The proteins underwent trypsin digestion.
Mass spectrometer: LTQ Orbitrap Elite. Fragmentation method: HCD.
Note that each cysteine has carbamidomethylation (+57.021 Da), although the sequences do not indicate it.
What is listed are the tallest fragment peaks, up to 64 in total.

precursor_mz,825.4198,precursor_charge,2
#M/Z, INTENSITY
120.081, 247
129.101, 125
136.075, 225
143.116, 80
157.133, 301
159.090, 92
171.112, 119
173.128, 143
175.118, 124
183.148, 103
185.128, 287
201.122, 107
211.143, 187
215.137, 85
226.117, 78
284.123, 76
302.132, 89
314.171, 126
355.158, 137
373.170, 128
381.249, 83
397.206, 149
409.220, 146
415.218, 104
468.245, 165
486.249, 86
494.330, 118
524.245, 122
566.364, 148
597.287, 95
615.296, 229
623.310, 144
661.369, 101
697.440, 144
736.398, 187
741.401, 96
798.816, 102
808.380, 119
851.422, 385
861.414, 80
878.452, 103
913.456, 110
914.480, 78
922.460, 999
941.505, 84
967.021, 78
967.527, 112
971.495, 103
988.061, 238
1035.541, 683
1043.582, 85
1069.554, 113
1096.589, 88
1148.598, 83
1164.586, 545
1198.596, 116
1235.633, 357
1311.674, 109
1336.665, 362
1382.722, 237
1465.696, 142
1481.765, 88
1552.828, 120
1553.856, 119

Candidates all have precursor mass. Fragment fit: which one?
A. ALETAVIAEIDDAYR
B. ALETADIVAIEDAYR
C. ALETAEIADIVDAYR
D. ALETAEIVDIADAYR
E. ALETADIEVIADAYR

Candidate C. Matched b and y ions per candidate: 11 for A, 11 for B, 17 for C, 14 for D and 11 for E.

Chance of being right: 0.99
Assignments: imm(Y) = 136.08, a2 = 157.13, y1 = 175.12, b2 = 185.13, int(ETA-H2O) = 284.12, int(ETA) = 302.13, b3 = 314.17, b4-H2O = 397.21, y3 = 409.22, b4 = 415.22, b5-H2O = 468.25, b5 = 486.25, y4 = 524.25, b6-H2O = 597.29, b6 = 615.30, y5 = 623.31, y6 = 736.40, y7 = 851.42, y8 = 922.46, y9 = 1035.54, y10 = 1164.59, y11 = 1235.63, y12 = 1336.67, y13 = 1465.70